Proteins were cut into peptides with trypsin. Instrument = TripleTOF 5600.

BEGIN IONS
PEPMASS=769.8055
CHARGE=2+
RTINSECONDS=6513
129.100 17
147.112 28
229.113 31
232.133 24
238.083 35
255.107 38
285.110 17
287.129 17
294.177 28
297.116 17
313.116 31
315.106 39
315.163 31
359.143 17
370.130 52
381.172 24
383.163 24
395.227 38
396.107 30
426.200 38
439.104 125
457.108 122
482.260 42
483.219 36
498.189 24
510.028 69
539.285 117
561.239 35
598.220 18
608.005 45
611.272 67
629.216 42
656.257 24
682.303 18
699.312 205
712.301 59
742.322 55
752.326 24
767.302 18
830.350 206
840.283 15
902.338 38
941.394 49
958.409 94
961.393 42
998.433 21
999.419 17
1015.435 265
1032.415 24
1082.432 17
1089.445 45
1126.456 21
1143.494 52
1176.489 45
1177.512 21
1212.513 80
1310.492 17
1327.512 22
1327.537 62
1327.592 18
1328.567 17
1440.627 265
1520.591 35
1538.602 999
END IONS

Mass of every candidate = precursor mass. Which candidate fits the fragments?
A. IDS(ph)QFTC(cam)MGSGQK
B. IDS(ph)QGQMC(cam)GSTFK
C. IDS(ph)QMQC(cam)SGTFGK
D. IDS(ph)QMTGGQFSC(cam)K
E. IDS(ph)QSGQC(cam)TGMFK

Answer: B

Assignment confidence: 0.99
Annotation: {"147.112": "y(1)+", "294.177": "y(2)+", "395.227": "y(3)+", "426.200": "b(4)-H3PO4+", "482.260": "y(4)+", "483.219": "b(5)-H3PO4+", "539.285": "y(5)+", "611.272": "b(6)-H3PO4+", "699.312": "y(6)+", "742.322": "b(7)-H3PO4+", "830.350": "y(7)+", "840.283": "b(7)+", "902.338": "b(8)-H3PO4+", "941.394": "y(8)-NH3+", "958.409": "y(8)+", "1015.435": "y(9)+", "1126.456": "y(10)-NH3+", "1143.494": "y(10)+", "1212.513": "y(11)-H3PO4+", "1310.492": "y(11)+", "1327.537": "y(12)-H3PO4+", "1538.602": "p+"}